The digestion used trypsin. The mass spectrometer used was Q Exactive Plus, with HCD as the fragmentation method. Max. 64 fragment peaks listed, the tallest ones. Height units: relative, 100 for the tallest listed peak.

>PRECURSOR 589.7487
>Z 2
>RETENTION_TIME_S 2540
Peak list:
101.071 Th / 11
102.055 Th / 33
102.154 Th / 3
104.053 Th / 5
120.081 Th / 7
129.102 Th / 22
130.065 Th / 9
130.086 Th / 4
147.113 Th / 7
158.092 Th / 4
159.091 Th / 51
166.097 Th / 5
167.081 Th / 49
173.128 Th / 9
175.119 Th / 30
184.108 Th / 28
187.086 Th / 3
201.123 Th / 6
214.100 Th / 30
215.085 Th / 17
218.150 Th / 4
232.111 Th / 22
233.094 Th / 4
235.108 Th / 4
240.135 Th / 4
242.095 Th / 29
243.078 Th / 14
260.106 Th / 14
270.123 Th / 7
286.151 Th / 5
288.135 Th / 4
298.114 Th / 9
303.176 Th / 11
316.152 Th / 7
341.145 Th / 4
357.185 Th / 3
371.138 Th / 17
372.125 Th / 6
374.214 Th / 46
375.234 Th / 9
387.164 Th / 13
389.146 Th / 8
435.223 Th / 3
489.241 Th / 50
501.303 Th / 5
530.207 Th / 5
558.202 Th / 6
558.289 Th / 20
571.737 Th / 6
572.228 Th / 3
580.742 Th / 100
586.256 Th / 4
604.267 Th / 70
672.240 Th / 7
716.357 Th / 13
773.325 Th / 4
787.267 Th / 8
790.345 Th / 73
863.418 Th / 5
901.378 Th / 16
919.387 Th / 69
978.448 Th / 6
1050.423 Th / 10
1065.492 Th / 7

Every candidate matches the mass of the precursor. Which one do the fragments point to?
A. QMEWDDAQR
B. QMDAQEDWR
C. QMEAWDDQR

It's A: QMEWDDAQR. Number of matched b and y ions: 10 for A, 4 for B and 7 for C.

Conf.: near certain, 99%
Identified fragments: 101.071 is a1, 102.055 is imm E, 104.053 is imm M, 158.092 is y1-NH3, 159.091 is imm W, 175.119 is y1, 232.111 is a2, 242.095 is b2-H2O, 243.078 is b2-NH3, 260.106 is b2, 286.151 is y2-NH3, 303.176 is y2, 357.185 is y3-NH3, 371.138 is b3-H2O, 372.125 is b3-NH3, 374.214 is y3, 387.164 is y6-NH3^2, 389.146 is b3, 489.241 is y4, 558.202 is b4-NH3, 580.742 is precursor-H2O^2, 586.256 is y5-H2O, 604.267 is y5, 672.240 is b5-H2O, 773.325 is y6-NH3, 787.267 is b6-H2O, 790.345 is y6, 901.378 is y7-H2O, 919.387 is y7, 1050.423 is y8
Likely also present: LSDFGTPGADAK/2 at m/z 589.79, with 147.113 is y1, 201.123 is b2, 218.150 is y2, 316.152 is b3, 558.289 is y6, 716.357 is y8, 863.418 is y9, 978.448 is y10